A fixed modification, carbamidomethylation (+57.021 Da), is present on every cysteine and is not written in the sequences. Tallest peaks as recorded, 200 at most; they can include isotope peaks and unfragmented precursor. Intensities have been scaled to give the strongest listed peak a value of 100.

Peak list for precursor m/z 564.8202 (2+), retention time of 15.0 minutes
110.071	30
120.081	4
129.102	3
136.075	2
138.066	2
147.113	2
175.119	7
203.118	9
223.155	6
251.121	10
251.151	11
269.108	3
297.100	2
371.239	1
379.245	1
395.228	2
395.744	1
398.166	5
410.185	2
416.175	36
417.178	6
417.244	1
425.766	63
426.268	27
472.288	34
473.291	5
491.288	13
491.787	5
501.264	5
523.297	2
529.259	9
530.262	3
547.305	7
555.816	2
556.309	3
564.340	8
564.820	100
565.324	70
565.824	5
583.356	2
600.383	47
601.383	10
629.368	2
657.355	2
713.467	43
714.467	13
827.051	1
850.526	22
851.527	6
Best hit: FMHLKPISR [0.99]
PTMs: none | Theoretical neutral mass: 1127.6274 Da | Precursor error: -1.3 ppm | Source protein: Splicing factor U2AF 35 kDa subunit (U2AF1, Q01081) | Precursor neutral mass: 1127.626 Da | Order not fixed by the main ion series: P6-S8
Peak identities:
  175.119 y1
  472.288 y4
  600.383 y5
  713.467 y6
  850.526 y7
  425.766 y7++
  491.288 y8++
  416.175 b3
  529.259 b4
  657.355 b5
  583.356 y5-NH3
  398.166 b3-H2O
  251.121 a2
  501.264 a4
  555.816 precursor-H2O++
  556.309 precursor-NH3++
  564.820 precursor++
  223.155 internal HL-CO
  251.151 internal HL
  269.108 internal MH
  379.245 internal HLK
  426.268 internal KPIS
  110.071 Imm-H
  120.081 Imm-F
  417.178 b3 M+1
  473.291 y4 M+1
  491.787 y8++ M+1
  530.262 b4 M+1
  565.324 precursor++ M+1
  565.824 precursor++ M+2
  601.383 y5 M+1
  714.467 y6 M+1
  851.527 y7 M+1

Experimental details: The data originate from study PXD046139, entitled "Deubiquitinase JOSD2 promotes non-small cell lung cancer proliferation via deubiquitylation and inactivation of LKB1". The material is from Homo sapiens. enzyme=trypsin. Peptides were fragmented with HCD and the spectra were recorded on Q Exactive Plus.